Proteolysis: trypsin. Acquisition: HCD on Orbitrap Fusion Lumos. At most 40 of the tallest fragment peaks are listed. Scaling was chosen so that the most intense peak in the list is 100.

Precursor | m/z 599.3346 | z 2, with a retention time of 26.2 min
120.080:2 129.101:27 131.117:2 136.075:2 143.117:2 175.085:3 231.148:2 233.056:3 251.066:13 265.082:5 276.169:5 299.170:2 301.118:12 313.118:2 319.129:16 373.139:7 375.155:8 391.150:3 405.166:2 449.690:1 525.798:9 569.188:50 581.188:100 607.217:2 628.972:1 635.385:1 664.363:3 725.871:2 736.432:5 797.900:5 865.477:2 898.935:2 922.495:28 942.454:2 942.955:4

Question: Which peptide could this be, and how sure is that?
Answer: FKGETIYLAR - 0.99

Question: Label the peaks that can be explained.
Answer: 635.385 [y5]; 736.432 [y6]; 865.477 [y7]; 922.495 [y8]; 525.798 [y9^2]; 276.169 [b2]; 120.080 [imm(F)]; 136.075 [imm(Y)]

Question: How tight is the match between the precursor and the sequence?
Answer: The expected m/z is 599.3350, making the error -0.6 ppm.

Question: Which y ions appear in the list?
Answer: y5, y6, y7, y8 and y9.

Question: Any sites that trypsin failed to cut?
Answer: 1, on the C-terminal side of K2.